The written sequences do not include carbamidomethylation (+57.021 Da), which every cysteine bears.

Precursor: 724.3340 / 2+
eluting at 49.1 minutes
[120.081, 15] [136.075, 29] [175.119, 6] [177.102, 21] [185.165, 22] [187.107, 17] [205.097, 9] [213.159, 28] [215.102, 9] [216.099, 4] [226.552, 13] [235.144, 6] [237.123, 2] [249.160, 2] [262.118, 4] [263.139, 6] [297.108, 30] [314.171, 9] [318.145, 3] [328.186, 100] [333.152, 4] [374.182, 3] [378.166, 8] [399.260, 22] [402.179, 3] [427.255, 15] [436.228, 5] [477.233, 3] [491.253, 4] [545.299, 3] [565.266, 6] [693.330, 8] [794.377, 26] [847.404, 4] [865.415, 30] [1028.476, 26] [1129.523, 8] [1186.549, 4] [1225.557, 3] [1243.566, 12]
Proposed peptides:
- GFGGTYATQENFR [confident]
Molecular formula: C64H90N18O21
Calculated monoisotopic mass: 1446.6528 Da
Matched intensity: 42%
Backbone bonds with an ion: 10 of 12
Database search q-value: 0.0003
Source protein: D-lysine 5,6-aminomutase subunit alpha (CBS1_00010, A0ABX5QUD7)
Species: Fervidobacterium changbaicum
Observed mass: 1446.653 Da
Order not shown by the fragments: G1-F2, N11-F12
Interpreted peaks:
120.081 → immonium F
136.075 → immonium Y
175.119 → y1
177.102 → a2
205.097 → b2
216.099 → int(GGT)
262.118 → b3
402.179 → b5-H2O
436.228 → y3
565.266 → y4
693.330 → y5
794.377 → y6
847.404 → y7-H2O
865.415 → y7
1028.476 → y8
1129.523 → y9
1186.549 → y10
1225.557 → y11-H2O
1243.566 → y11

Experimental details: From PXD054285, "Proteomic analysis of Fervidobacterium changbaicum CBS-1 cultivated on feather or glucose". Sample origin: Fervidobacterium changbaicum. Sample details: strain: CBS-1; genome: CP026721. Enzyme used for proteolysis: trypsin. Which instrument? Orbitrap Exploris 480.